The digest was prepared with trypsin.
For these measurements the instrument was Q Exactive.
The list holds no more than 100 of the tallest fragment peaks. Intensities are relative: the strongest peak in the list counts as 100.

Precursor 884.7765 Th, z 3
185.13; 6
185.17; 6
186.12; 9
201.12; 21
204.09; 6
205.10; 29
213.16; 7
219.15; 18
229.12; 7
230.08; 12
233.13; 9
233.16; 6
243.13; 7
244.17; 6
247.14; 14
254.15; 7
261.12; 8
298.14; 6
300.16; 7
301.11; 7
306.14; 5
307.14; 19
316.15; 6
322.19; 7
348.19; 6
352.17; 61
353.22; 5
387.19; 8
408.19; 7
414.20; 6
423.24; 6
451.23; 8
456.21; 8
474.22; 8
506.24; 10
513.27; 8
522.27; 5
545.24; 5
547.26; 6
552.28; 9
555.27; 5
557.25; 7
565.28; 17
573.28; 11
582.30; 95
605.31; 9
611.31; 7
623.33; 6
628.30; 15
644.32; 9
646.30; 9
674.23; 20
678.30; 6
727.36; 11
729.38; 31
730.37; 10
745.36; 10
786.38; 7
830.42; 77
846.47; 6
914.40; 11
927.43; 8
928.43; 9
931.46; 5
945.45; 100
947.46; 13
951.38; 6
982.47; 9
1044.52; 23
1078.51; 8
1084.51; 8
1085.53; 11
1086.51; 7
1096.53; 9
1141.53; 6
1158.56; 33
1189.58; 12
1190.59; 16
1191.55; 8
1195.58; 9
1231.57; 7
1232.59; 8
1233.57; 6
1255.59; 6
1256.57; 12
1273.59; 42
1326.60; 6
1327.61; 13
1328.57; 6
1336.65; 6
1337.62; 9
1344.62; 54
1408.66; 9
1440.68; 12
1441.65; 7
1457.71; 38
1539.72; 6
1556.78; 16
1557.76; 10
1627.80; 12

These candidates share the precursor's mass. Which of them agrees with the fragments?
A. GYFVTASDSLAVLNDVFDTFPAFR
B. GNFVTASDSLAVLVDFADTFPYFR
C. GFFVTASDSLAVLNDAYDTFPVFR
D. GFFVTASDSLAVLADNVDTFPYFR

The answer is D.

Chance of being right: 90%
Peak labels: 185.13 internal-LA; 185.17 internal-VL-CO; 201.12 internal-VT; 205.10 b2; 213.16 internal-VL; 219.15 internal-FV-CO; 230.08 internal-DN; 233.13 internal-PY-CO; 247.14 internal-FV; 261.12 internal-PY; 298.14 internal-DSL-H2O; 300.16 internal-LAD; 301.11 internal-ADN; 316.15 internal-DSL; 322.19 y2; 348.19 internal-FVT; 352.17 b3; 387.19 internal-DSLA; 408.19 internal-FPY; 414.20 internal-LADN; 423.24 a4; 451.23 b4; 552.28 b5; 565.28 y4-NH3; 582.30 y4; 605.31 b6-H2O; 623.33 b6; 628.30 y10-H2O^2; 729.38 y5; 830.42 y6; 927.43 y7-H2O; 928.43 y7-NH3; 945.45 y7; 1044.52 y8; 1078.51 b11-H2O; 1096.53 b11; 1141.53 y9-NH3; 1158.56 y9; 1255.59 y10-H2O; 1256.57 y10-NH3; 1273.59 y10; 1326.60 y11-H2O; 1327.61 y11-NH3; 1344.62 y11; 1440.68 y12-NH3; 1457.71 y12; 1556.78 y13; 1627.80 y14